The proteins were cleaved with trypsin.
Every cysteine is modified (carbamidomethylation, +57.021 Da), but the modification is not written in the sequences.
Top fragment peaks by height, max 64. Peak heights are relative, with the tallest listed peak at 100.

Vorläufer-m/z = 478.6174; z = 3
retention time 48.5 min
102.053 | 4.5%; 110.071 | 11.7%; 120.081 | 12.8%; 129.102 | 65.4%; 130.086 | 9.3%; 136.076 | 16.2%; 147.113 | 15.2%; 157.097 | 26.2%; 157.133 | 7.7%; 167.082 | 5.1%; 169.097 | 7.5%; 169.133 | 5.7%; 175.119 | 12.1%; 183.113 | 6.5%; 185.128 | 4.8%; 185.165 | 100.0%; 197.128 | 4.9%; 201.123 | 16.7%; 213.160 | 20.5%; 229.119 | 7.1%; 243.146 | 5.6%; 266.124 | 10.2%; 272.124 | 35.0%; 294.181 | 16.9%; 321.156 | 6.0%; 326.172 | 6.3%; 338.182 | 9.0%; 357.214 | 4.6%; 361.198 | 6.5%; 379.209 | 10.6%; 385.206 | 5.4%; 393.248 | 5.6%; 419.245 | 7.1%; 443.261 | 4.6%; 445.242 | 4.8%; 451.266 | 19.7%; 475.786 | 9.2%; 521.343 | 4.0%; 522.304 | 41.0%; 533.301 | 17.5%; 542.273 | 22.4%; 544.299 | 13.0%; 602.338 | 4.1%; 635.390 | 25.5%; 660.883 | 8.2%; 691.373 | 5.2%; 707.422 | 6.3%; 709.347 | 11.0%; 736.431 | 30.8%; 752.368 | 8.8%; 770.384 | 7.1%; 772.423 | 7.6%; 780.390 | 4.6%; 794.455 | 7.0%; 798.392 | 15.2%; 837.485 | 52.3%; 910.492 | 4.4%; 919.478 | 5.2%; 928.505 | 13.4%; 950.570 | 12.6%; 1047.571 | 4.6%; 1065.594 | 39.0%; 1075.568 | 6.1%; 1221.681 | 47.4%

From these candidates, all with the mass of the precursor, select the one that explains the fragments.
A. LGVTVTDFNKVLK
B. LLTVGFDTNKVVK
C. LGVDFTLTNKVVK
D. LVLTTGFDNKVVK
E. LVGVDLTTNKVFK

LVGVDLTTNKVFK, candidate E.

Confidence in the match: firm
Assigned peaks: immonium F (120.08), y1-H2O (129.10), y1-NH3 (130.09), y1 (147.11), VG internal (157.10), a2 (185.17), y3 2+ (197.13), DL-CO internal (201.12), b2 (213.16), DL internal (229.12), NK internal (243.15), GVD internal (272.12), y2 (294.18), GVDL internal (385.21), y3 (393.25), y7 2+ (419.25), TNKV internal (443.26), TTNK internal (445.24), y8 2+ (475.79), y4 (521.34), y9 2+ (533.30), y11-H2O 2+ (602.34), y5 (635.39), y12 2+ (660.88), y6 (736.43), y7 (837.49), y8 (950.57), y9-H2O (1047.57), y9 (1065.59), y11 (1221.68)
Probably co-isolated: HQLYPSALALYR, 3+, precursor 477.93. Ions: y1 (175.12), b2 (266.12), y2 (338.18), b3 (379.21), y3 (451.27), y4 (522.30), b4 (542.27)